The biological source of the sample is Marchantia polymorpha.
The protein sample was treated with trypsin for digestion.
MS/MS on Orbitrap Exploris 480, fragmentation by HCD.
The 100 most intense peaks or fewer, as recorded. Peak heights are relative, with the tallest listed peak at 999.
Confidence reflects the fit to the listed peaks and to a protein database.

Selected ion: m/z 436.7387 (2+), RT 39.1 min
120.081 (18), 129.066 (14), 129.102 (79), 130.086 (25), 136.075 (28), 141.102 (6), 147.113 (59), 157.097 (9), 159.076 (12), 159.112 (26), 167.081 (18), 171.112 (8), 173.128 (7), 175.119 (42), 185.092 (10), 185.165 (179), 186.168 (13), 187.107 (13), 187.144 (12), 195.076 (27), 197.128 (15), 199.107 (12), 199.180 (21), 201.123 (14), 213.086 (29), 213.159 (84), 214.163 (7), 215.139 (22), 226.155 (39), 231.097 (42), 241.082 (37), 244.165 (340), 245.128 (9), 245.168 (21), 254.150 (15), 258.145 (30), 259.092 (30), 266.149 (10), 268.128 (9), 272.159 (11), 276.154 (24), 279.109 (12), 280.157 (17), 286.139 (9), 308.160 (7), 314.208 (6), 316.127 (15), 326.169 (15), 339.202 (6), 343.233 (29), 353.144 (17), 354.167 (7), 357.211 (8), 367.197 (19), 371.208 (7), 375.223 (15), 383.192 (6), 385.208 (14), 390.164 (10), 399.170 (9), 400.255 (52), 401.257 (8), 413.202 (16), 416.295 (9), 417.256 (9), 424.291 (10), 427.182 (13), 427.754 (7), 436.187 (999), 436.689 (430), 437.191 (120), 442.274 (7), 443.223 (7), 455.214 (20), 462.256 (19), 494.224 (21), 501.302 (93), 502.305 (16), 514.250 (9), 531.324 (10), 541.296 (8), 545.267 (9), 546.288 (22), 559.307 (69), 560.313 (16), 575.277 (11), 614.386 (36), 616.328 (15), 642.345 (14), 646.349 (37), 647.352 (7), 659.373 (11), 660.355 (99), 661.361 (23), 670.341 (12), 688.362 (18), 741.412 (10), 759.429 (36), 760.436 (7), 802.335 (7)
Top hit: EEITGVPK - 99%
Modifications: none
Intensity explained: 25%
Backbone bonds with an ion: 6 of 7
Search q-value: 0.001
Protein: COR domain-containing protein (Mp_1g27080, A0AAF6AUR5)
Peptide ends: one end was not made by the enzyme
Interpreted peaks:
- y1+, 147.113
- y2+, 244.165
- y3+, 343.233
- y4+, 400.255
- y5+, 501.302
- y6+, 614.386
- b2+, 259.092
- y1-H2O+, 129.102
- y1-NH3+, 130.086
- y2-H2O+, 226.155
- b2-H2O+, 241.082
- b3-H2O+, 354.167
- b4-H2O+, 455.214
- a2+, 231.097
- internal-GVP, 254.150
- internal-TGV, 258.145
- internal-ITG, 272.159
- y2+ 13C, 245.168
- y4+ 13C, 401.257
- y5+ 13C, 502.305